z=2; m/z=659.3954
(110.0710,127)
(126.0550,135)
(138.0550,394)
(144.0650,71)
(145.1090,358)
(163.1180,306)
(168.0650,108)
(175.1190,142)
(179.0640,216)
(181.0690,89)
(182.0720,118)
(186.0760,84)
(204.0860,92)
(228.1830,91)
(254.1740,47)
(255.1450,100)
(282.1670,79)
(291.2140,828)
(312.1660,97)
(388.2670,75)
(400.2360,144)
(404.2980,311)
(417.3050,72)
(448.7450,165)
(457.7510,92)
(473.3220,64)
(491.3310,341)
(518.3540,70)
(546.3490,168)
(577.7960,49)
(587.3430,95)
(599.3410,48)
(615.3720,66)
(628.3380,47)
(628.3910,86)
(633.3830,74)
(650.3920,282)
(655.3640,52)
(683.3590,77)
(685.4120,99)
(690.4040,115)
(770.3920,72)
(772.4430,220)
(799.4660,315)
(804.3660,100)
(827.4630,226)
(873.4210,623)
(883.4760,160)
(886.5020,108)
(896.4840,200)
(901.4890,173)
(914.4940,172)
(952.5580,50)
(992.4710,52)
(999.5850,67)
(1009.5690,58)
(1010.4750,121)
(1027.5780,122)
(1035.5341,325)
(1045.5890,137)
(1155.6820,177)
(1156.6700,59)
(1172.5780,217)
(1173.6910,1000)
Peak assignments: y(1) = 291.21, y(2) = 404.30, y(3) = 491.33, y(4) = 628.39, y(5) = 685.41, y(6) = 772.44, y(7) = 901.49, b(1) = 417.31, b(2) = 546.35, b(3) = 633.38, b(4) = 690.40, b(5) = 827.46, b(6) = 914.49, b(6) 2+ = 457.75, b(7) = 1027.58, y(3)-H2O = 473.32, y(7)-H2O = 883.48, b(3)-H2O = 615.37, b(6)-H2O = 896.48, b(6)-H2O 2+ = 448.75, b(7)-H2O = 1009.57, a(2) = 518.35, a(5) = 799.47, a(6) = 886.50, a(7) = 999.59, precursor-H2O 2+ = 650.39, immonium H = 110.07, intact tag = 145.11
Top candidate: (+144.10)-K(+144.10)ESGHSLK(+144.10)
Confidence in the match: 99%
Elemental formula: C49[13C]9H100N15[15N]3O16
Precursor error: -1.2 ppm
Share of listed intensity explained: 47%
Cleavages seen: 7 of 7
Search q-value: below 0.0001
Protein match: Sorting and assembly machinery component 50 homolog (Samm50, Q8BGH2)
Residues: 248-255
Taxon: Mus musculus
Precursor neutral mass: 1316.776 Da
Order not shown by the fragments: none

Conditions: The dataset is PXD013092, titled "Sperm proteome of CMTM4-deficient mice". Sample from Mus musculus. Sample details: material: sperm; itraq mix: Cmtm4 knockout and wild type. The proteins had been digested by trypsin. Analysis was carried out on Q Exactive.